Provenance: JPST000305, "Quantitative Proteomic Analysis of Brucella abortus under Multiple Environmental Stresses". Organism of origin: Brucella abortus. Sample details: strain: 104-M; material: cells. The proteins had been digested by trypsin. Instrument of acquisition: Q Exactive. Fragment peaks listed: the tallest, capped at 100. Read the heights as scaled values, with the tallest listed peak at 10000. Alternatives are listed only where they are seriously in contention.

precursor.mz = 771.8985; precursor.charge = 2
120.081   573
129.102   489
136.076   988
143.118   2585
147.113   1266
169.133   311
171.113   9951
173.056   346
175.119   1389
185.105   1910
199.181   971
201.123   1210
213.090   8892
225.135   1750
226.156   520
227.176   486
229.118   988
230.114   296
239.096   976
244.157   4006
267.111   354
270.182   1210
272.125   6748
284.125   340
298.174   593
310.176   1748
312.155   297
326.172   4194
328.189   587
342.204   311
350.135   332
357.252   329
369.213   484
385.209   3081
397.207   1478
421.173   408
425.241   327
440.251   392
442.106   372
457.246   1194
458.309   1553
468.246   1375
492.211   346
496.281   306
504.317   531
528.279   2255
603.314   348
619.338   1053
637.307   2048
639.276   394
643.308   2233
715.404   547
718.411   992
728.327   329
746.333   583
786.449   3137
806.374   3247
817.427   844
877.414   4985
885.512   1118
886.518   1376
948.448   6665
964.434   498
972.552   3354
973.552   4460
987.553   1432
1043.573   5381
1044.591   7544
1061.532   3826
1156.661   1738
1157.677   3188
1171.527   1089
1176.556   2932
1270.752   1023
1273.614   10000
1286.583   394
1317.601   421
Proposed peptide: VAVPDIAAYDAFYK, probability 99%
Molecular formula: C74H107N15O21; Calculated mass: 1541.7766 Da; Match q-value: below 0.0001; Protein match: Transcriptional regulator, AsnC family (BruAb1_0880, Q57DN8); Residues the ladder does not order: V1-A2
Ions assigned: y1 (147.113); y2 (310.176); y3 (457.246); y4 (528.279); y5 (643.308); y6 (806.374); y7 (877.414); y8 (948.448); y9 (1061.532); y10 (1176.556); y11 (1273.614); y11^2 (637.307); b2 (171.113); b3 (270.182); y1-H2O (129.102); a2 (143.118); int(VPD) (312.155); int(PDI) (326.172); int(AYD) (350.135); int(PDIA) (397.207); int(AAYD) (421.173); int(VPDI) (425.241); int(PDIAA) (468.246); imm. F (120.081); imm. Y (136.076)
Probably mixed in: DGVLIASVAQEGLIR [z=2] - b2 (173.056); y1 (175.119); b3 (272.125); b4 (385.209); y4 (458.309); y7 (786.449); y8 (885.512); y9 (972.552)